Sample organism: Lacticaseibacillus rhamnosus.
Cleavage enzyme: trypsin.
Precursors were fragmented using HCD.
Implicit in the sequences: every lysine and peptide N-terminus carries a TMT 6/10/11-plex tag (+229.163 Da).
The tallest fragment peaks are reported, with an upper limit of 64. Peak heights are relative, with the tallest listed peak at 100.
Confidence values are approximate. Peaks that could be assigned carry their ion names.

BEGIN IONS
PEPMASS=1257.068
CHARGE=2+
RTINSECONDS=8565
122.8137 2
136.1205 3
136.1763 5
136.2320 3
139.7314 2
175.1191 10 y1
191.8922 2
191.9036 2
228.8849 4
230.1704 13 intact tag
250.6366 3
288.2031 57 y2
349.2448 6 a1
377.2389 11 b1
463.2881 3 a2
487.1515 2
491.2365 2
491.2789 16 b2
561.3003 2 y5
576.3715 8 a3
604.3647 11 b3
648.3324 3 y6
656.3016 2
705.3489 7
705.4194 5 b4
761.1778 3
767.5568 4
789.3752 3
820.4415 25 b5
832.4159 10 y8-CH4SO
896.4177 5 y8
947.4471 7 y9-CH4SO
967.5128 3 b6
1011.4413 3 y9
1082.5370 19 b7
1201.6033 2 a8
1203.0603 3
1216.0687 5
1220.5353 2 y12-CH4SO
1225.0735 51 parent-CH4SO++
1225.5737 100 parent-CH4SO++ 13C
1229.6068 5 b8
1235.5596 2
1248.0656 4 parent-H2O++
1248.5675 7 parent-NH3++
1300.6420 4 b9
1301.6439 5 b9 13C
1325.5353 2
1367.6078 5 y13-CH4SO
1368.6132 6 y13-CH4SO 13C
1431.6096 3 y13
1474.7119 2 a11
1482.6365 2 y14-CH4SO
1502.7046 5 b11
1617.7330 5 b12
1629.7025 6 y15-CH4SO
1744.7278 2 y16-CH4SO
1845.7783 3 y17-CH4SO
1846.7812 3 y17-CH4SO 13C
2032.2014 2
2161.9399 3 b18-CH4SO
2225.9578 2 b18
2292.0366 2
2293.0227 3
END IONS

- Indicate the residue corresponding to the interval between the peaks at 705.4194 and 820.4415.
  The gap equals 115.0221 and corresponds to aspartate (D), which has a residue mass of 115.0269.

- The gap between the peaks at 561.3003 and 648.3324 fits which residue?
  The residue mass of serine (S) is 87.0320, which matches the gap of 87.0321.

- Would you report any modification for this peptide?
  Yes, the peptide carries oxidation on M14.

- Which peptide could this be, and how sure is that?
  FNITDFDFASDDTM[+15.9949]SSADLR
Est. probability: 0.99

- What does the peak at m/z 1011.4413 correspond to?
  The peak at m/z 1011.4413 comes from y9, that is, the last 9 residues (DTMSSADLR), charge 1+.